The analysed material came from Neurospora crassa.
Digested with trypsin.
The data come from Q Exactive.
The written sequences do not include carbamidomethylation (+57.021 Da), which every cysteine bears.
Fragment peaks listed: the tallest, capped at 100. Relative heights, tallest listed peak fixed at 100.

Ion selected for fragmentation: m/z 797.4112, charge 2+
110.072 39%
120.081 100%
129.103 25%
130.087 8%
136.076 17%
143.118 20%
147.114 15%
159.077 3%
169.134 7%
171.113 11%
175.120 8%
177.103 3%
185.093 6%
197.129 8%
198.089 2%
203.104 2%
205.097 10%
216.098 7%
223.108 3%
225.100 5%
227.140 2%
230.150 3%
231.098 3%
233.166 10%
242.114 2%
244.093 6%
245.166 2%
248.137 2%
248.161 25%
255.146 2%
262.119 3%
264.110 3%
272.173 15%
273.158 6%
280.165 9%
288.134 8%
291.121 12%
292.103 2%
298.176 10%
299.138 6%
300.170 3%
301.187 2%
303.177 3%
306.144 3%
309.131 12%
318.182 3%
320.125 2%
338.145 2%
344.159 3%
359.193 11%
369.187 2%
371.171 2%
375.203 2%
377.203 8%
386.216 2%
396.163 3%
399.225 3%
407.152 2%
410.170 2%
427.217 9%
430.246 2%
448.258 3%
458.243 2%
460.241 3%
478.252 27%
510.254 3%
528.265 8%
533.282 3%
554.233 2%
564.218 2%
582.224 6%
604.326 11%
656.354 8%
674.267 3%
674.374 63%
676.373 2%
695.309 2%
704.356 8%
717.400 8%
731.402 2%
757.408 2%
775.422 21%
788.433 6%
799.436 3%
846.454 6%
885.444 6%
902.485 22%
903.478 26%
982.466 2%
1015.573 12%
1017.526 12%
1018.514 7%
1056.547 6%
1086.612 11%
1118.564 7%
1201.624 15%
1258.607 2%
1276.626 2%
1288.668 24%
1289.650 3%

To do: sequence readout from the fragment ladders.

A neutral mass of 1592.808 Da follows from the precursor at m/z 797.4112 with charge 2+.

Take water plus a proton (19.018) as the start and read the y series from the C-terminus:
y1 147.114: +128.096 = K
y2 248.161: +101.047 = T
y3 377.203: +129.042 = E
y4 478.252: +101.049 = T
y6 674.374: +196.122 = a gap that could be P + V
y7 775.422: +101.048 = T
y8 846.454: +71.032 = A
y9 903.478: +57.024 = G
y10 1017.526: +114.048 = N
y11 1118.564: +101.038 = T
y13 1276.626: +158.062 = a gap that could be A + S, or G + T
Step from the last y ion to MH+: 317.19 = residues not identified by this step

Stepping through the b ions from the N-terminus, beginning from a proton (1.007):
b2 171.113: +170.106 = a gap that could be A + V, or G + L/I
b3 318.182: +147.069 = F
b4 375.203: +57.021 = G

Across the two ladders, b 375.203 to the complement of y 1118.564: 101.06 = T

Sequence with mass gaps: [gap 170.106]FGTTNGAT[gap 196.122]TETK.

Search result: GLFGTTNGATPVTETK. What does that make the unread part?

- GL: calculated 170.106, observed 170.106
- PV: calculated 196.121, observed 196.122
The peptide's calculated mass is 1592.805 Da.

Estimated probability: 0.99
Ion assignments: y1 147.114, y2 248.161, y3 377.203, y4 478.252, y6 674.374, y7 775.422, y8 846.454, y9 903.478, y10 1017.526, y11 1118.564, y13 1276.626, b2 171.113, b3 318.182, b4 375.203, y1-H2O 129.103, y1-NH3 130.087, y2-H2O 230.150, y3-H2O 359.193, y4-H2O 460.241, y7-H2O 757.408, b3-H2O 300.170, b5-H2O 458.243, a2 143.118, int GT 159.077, int PV-CO 169.134, int FG-CO 177.103, int TT-H2O 185.093, int PV 197.129, int TN-H2O 198.089, int TT 203.104, int FG 205.097, int TN 216.098, int TE 231.098, int TPV-H2O 280.165, int FGT-H2O 288.134, int TPV 298.176, int FGT 306.144, int TNGA 344.159, int TPVT 399.225, int PVTE 427.217, int PVTET 528.265, immonium F 120.081